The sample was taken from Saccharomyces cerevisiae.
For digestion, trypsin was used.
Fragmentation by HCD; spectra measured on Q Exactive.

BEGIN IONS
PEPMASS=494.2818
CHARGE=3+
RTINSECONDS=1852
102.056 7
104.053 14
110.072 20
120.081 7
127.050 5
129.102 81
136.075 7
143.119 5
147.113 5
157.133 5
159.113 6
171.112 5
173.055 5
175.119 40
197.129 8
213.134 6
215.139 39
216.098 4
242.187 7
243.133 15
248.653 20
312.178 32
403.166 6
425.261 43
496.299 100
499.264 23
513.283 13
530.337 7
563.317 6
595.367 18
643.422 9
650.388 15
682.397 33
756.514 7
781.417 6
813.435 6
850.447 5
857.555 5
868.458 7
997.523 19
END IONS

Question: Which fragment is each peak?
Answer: y1 +R at 175.119 | y2 +H at 312.178 | y3 +L at 425.261 | y3++ at 213.134 | y4 +A at 496.299 | y4++ at 248.653 | y5 +V at 595.367 | y6 +S at 682.397 | y7 +M at 813.435 | y9 +PS at 997.523 | y9++ at 499.264 | y10++ +K at 563.317 | b2 +EL at 243.133 | b6-H2O at 650.388 | b8-H2O at 868.458 | a1 at 102.056 | a2 at 215.139 | internal VA-CO at 143.119 | internal VA at 171.112 | internal LK at 242.187 | internal PSMS at 403.166 | imm(M) at 104.053 | imm(H) at 110.072

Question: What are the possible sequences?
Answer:
- ELLKPSMSVALHR (0.99)

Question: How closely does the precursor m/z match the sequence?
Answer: Error +0.3 ppm vs. calculated m/z 494.2817.

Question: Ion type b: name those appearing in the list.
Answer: b2.